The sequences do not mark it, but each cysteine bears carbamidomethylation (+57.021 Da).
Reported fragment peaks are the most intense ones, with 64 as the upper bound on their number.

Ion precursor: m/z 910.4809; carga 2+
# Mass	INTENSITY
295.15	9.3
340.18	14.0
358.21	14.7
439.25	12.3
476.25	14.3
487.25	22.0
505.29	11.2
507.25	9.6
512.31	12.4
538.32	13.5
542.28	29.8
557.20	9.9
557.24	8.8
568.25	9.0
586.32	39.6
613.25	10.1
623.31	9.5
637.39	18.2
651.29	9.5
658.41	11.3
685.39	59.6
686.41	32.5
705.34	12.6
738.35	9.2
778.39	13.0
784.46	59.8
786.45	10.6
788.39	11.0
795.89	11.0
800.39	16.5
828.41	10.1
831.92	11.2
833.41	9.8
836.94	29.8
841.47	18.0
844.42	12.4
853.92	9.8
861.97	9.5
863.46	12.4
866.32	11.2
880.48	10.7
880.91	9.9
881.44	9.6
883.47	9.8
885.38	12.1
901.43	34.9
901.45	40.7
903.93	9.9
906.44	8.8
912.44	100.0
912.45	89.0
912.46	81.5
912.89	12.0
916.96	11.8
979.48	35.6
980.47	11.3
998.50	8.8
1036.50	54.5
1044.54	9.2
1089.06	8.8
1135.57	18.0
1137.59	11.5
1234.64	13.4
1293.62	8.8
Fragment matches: 507.25 y5, 979.48 y9, 1036.50 y10, 1135.57 y11, 1234.64 y12, 836.94 y16++, 358.21 b3, 487.25 b4, 586.32 b5, 685.39 b6, 784.46 b7, 841.47 b8, 439.25 int PIEV, 538.32 int PIEVV, 637.39 int PIEVVV
Proposed sequence: FPIEVVVGPEFVTGSSR
Confidence: very strong
Error: -2.4 ppm; Matched intensity: 33%; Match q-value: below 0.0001

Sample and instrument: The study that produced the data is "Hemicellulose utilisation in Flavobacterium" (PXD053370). Sample: Flavobacterium sp. F52. Sample conditions: strain: DSM2064 (UW101); material: whole cells; medium: minimal A medium with xyloglucan. Digested with trypsin. The instrument used was Orbitrap Fusion.